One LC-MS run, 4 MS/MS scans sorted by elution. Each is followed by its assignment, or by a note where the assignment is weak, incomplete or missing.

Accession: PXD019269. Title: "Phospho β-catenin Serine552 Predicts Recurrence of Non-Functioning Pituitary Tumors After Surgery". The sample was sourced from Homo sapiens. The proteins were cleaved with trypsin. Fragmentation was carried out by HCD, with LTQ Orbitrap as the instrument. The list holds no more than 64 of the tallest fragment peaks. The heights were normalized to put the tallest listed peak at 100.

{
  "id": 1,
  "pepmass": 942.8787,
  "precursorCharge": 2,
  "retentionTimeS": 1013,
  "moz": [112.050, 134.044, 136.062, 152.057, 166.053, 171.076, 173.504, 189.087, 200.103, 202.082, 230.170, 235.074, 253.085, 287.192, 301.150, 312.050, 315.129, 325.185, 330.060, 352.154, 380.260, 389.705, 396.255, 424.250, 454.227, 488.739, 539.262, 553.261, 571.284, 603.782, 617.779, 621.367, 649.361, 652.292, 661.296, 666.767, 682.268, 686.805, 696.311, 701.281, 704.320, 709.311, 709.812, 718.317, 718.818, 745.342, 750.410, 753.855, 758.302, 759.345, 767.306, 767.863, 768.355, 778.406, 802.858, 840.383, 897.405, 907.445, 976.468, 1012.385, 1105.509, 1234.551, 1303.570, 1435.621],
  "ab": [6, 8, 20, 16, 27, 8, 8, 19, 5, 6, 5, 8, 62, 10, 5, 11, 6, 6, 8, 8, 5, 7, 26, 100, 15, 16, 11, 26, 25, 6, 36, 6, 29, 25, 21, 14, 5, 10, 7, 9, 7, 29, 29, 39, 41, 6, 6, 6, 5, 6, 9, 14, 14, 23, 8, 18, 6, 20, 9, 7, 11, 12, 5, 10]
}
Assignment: (+229.16)-GHPQEES(+79.97)EESNVSM(+15.99)
Estimated probability: 99%
Explained intensity: 63%; Order not shown by the fragments: P3-Q4, S7-E8, S10-N11
Ions assigned: 424.250 -> b2, 253.085 -> y2, 718.818 -> b11-H3PO4²⁺+i, 718.317 -> b11-H3PO4²⁺, 617.779 -> b9-H3PO4²⁺, 649.361 -> b4, 166.053 -> y1, 396.255 -> a2, 553.261 -> b8-H3PO4²⁺, 778.406 -> b5, 661.296 -> b10-H3PO4²⁺, 907.445 -> b6, 189.087 -> y2-CH4SO, 488.739 -> b7-H3PO4²⁺, 666.767 -> b9²⁺, 1234.551 -> b9-H3PO4, 1105.509 -> b8-H3PO4, 287.192 -> b1, 1435.621 -> b11-H3PO4, 701.281 -> b10-H2O²⁺, 767.306 -> b11²⁺, 976.468 -> b7-H3PO4, 235.074 -> y2-H2O, 352.154 -> y3, 750.410 -> a5, 621.367 -> a4, 202.082 -> int. SN, 301.150 -> int. SNV, 682.268 -> y6, 230.170 -> tag ion, 758.302 -> b11-H2O²⁺

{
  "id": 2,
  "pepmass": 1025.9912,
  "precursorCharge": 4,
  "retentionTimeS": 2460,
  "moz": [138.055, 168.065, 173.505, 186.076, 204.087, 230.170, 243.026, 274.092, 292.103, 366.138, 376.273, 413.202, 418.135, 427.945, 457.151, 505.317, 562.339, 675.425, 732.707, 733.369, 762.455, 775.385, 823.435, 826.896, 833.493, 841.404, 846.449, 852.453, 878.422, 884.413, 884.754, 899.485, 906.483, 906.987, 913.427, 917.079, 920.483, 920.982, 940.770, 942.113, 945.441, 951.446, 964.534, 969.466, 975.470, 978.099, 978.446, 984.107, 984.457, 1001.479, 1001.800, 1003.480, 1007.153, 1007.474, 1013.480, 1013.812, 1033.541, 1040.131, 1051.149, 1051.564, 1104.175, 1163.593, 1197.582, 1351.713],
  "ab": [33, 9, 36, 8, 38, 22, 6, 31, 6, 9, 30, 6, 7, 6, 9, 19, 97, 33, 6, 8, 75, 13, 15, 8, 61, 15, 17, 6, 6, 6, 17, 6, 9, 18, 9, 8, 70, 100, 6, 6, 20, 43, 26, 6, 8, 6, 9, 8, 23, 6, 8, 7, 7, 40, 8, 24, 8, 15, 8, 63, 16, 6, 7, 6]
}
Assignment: (+229.16)-SSQGGSLPSEEK(+229.16)GHPQEES(+79.97)EESNVSMASLGEK(+229.16) at M+2
Estimated probability: 65%
Other contenders: (+229.16)-SSQGGSLPSEEK(+229.16)GHPQEESEES(+79.97)NVSMASLGEK(+229.16) at M+2 20%
Ions assigned under the best match: 920.982 -> b14²⁺+i, 562.339 -> y3, 762.455 -> y5, 920.483 -> b14²⁺, 1051.564 -> y8, 833.493 -> y6, 675.425 -> y4, 376.273 -> y1, 964.534 -> y7, 230.170 -> tag ion, 505.317 -> y2, 846.449 -> b7, 823.435 -> b12²⁺, 733.369 -> b6, 1351.713 -> y11

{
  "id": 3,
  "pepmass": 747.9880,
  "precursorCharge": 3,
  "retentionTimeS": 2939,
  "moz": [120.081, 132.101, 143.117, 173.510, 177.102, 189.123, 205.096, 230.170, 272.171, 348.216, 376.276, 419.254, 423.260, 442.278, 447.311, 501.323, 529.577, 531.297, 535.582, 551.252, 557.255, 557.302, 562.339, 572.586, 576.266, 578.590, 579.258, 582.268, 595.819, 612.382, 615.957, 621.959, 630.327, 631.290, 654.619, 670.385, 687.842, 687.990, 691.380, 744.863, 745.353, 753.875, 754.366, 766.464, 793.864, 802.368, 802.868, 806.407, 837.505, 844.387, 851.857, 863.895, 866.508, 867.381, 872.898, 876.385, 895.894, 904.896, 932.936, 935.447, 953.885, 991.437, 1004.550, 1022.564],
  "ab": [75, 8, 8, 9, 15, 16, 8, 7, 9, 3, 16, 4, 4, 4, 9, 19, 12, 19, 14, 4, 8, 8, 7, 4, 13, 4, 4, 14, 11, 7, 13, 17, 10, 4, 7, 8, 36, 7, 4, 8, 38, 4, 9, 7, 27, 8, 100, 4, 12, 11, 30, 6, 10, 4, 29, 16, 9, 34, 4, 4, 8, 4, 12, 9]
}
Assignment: (+229.16)-K(+229.16)EESEES(+79.97)DDDM(+15.99)GFGL
Estimated probability: 99%
Explained intensity: 51%; Order not shown by the fragments: K1-E3, S4-E5, S7-D10, M11-G12
Ions assigned: 802.868 -> b10-H3PO4²⁺, 120.081 -> imm F, 745.353 -> b9-H3PO4²⁺, 687.842 -> b8-H3PO4²⁺, 904.896 -> b12-H3PO4²⁺, 851.857 -> b10²⁺, 531.297 -> b5²⁺, 876.385 -> b11-H3PO4²⁺, 189.123 -> y2, 177.102 -> int. GF-CO, 595.819 -> b6²⁺, 630.327 -> b7-H3PO4²⁺, 132.101 -> y1, 205.096 -> int. GF, 953.885 -> b12²⁺, 230.170 -> tag ion, 423.260 -> b3²⁺

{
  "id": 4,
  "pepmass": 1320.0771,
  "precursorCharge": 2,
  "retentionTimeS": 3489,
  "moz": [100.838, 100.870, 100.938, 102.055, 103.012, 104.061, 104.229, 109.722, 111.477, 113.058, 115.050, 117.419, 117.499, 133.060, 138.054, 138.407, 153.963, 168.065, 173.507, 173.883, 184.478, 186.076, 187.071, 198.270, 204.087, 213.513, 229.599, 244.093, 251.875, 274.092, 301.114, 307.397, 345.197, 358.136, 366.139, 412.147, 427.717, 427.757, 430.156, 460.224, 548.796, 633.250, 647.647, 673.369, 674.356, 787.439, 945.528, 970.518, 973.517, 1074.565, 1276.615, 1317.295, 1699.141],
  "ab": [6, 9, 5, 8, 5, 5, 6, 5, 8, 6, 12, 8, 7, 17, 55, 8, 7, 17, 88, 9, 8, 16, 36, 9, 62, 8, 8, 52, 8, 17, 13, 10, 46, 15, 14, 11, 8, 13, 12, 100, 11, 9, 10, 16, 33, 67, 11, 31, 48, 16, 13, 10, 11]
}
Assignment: (+229.16)-DN(+0.98)LTLWTSDTQGDEAEAGEGGEN
Estimated probability: 90%
Explained intensity: 49%; Order not shown by the fragments: L3-T4, S8-D9, T10-E16, A17-E22
Ions assigned: 460.224 -> b2, 787.439 -> b5, 244.093 -> y2-H2O, 973.517 -> b6, 345.197 -> b1, 187.071 -> int. GE, 674.356 -> b4, 133.060 -> y1, 1074.565 -> b7, 358.136 -> y4-H2O, 1276.615 -> b9, 301.114 -> y3-H2O, 430.156 -> int. QGDE, 115.050 -> y1-H2O, 945.528 -> a6, 633.250 -> y7, 102.055 -> imm E